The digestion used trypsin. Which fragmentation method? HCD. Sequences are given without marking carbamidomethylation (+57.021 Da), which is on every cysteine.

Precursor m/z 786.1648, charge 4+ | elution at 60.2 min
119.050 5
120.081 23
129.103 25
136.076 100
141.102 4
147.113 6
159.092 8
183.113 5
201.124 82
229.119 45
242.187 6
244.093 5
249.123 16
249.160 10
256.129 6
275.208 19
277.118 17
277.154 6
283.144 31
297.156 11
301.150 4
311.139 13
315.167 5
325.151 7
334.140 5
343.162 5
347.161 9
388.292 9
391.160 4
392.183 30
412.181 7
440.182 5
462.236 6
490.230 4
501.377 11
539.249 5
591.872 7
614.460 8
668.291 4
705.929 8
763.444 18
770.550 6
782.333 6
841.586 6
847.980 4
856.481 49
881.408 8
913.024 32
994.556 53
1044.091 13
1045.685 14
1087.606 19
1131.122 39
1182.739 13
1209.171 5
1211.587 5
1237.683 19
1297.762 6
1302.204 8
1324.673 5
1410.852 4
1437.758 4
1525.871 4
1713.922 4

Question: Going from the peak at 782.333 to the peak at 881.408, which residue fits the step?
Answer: Spacing 99.075 -> valine (V), residue mass 99.068.

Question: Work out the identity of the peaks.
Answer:
y1	147.113
y2	275.208
y3	388.292
y4	501.377
y5	614.460
y7	770.550
y8	841.586
y10	1045.685
y11	1182.739
y11^2	591.872
y12	1297.762
y13	1410.852
y13^2	705.929
y14	1525.871
y14^2	763.444
y15^2	856.481
y16^2	913.024
y17^2	994.556
y18^2	1044.091
y19^2	1087.606
y20^2	1131.122
y22^2	1209.171
y23^2	1237.683
y24^2	1302.204
b2	229.119
b3	392.183
b4	539.249
b5	668.291
b7	782.333
b8	881.408
y1-H2O	129.103
a2	201.124
internal-IK	242.187
internal-EGG	244.093
internal-FE-CO	249.123
internal-LY-CO	249.160
internal-FE	277.118
internal-LY	277.154
internal-YF-CO	283.144
internal-GGVS	301.150
internal-YF	311.139
internal-FEG	334.140
internal-EGGV	343.162
internal-FEGG	391.160
internal-YFE	440.182
imm(F)	120.081
imm(Y)	136.076
imm(W)	159.092

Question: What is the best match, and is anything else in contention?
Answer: {"DLYFEGGVSSVYLWDLDHGFAGVILIKK": 0.99}

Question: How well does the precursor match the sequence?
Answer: The theoretical value, m/z 786.1628, yields a relative error of +2.5 ppm.